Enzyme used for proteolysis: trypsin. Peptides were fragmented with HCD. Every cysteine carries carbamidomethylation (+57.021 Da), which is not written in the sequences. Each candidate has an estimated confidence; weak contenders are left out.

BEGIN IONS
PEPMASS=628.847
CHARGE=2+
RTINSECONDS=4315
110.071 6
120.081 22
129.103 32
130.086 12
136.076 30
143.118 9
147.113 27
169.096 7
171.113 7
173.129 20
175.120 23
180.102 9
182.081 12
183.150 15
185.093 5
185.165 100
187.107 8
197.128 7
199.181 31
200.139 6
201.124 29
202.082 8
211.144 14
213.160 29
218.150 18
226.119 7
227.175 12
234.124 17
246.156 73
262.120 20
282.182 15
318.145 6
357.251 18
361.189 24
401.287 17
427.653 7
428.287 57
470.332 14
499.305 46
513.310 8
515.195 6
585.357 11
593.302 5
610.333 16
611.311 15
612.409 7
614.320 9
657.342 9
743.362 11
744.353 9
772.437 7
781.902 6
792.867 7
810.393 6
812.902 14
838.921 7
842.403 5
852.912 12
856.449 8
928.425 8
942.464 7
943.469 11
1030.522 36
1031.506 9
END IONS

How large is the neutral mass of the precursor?
Subtract 1.00728 from the m/z and multiply the result by 2: 1255.679 Da.

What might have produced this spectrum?
ILSSLEDPQVR
Confidence: 99%

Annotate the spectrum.
m/z 175.12: y1
m/z 499.31: y4
m/z 614.32: y5
m/z 743.36: y6
m/z 856.45: y7
m/z 943.47: y8
m/z 1030.52: y9
m/z 227.18: b2
m/z 199.18: a2

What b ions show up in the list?
b2.

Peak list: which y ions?
y1, y4, y5, y6, y7, y8 and y9.